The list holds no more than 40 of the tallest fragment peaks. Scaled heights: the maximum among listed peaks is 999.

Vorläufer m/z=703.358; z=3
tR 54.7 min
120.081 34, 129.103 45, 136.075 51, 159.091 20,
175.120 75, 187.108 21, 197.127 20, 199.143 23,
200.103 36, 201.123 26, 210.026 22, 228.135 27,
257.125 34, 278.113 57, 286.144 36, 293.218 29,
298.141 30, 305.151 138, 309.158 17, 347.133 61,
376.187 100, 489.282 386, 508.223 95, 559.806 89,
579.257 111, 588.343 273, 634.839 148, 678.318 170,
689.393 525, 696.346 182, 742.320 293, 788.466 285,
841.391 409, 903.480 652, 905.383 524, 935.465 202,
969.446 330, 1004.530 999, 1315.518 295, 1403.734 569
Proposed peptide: YNSLEAGQQLTDVTVSVAGR
Confidence in the match: strong, 90%
PTMs: none | Molecular formula: C89H146N26O33 | Theoretical neutral mass: 2107.0546 Da | Share of listed intensity explained: 49% | From protein: Lysine--tRNA ligase (CHLRE_03g160500v5, A8J7C8) | Protein's organism: Chlamydomonas reinhardtii
Peak assignments:
136.075: Imm-Y
175.120: y1
187.108: internal-VS
201.123: internal-SL
228.135: internal-VAG
257.125: internal-QQ
278.113: b2
347.133: b3-H2O
489.282: y5
588.343: y6
678.318: b6
689.393: y7
788.466: y8
903.480: y9
1004.530: y10

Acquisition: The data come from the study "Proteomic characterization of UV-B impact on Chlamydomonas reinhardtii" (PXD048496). Organism: Chlamydomonas reinhardtii. Sample details: material: cells, membrane-enriched pellet; treatment: UV-B; time: 16 h; medium: High Salt Medium. The digest was prepared with trypsin. Source instrument: Q Exactive HF.